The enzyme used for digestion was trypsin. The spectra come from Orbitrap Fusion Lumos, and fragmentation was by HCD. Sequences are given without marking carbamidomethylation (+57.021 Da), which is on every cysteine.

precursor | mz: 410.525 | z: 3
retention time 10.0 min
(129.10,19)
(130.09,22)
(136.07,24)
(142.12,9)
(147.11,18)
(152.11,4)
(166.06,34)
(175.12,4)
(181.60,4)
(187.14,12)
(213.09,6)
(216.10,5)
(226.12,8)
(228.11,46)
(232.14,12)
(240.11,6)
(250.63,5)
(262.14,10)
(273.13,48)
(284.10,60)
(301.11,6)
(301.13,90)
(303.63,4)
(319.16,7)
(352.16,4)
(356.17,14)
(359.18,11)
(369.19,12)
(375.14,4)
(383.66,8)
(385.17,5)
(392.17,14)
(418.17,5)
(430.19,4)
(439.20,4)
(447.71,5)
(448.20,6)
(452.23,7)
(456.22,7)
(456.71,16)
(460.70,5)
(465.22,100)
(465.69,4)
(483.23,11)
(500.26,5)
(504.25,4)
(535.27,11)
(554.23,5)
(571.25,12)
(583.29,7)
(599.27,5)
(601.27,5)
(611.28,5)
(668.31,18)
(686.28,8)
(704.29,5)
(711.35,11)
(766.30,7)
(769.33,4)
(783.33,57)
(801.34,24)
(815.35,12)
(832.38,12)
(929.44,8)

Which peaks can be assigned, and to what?
147.11 is y(1) +K; 262.14 is y(2) +D; 319.16 is y(3) +G; 359.18 is y(6)^2+ +RNQ; 832.38 is y(7) +D; 929.44 is y(8) +P; 465.22 is y(8)^2+; 356.17 is y(9)^3+ +H; 301.13 is b(2) +YH; 129.10 is y(1)-H2O; 130.09 is y(1)-NH3; 430.19 is y(4)-NH3; 815.35 is y(7)-NH3; 456.22 is y(8)-H2O^2+; 456.71 is y(8)-NH3^2+; 273.13 is a(2); 213.09 is PD internal; 483.23 is PDRN internal; 611.28 is PDRNQ internal; 668.31 is PDRNQG internal; 136.07 is imm Y

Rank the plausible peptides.
YHPDRNQGDK (99%)